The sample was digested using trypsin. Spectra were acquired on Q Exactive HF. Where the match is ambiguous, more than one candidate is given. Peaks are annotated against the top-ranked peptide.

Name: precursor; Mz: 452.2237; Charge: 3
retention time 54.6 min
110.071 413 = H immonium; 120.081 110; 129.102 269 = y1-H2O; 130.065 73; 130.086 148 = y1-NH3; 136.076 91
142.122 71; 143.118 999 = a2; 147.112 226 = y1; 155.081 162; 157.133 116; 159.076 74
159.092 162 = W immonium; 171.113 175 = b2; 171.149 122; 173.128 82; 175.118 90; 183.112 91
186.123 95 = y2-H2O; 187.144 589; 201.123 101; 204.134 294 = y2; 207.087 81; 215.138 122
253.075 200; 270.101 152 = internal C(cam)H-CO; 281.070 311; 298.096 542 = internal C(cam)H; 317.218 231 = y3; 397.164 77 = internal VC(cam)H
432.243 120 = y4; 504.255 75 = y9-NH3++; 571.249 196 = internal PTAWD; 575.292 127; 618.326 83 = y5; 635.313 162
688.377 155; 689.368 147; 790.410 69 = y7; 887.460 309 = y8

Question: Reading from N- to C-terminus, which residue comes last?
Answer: Lysine (K).

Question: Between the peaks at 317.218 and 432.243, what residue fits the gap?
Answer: The spacing of 115.025 matches aspartate (D), whose residue mass is 115.027.

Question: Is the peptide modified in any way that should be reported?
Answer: Yes, modified as follows: carbamidomethylation on C3.

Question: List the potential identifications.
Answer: AVC(cam)HPTAWDLGK
Confidence: 99%

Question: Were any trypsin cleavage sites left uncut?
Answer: Zero missed sites.

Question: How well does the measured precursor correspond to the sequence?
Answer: Taking 452.2239 as the calculated m/z, the error equals -0.5 ppm.

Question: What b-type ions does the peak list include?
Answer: b2.

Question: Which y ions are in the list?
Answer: y1, y2, y3, y4, y5, y7 and y8.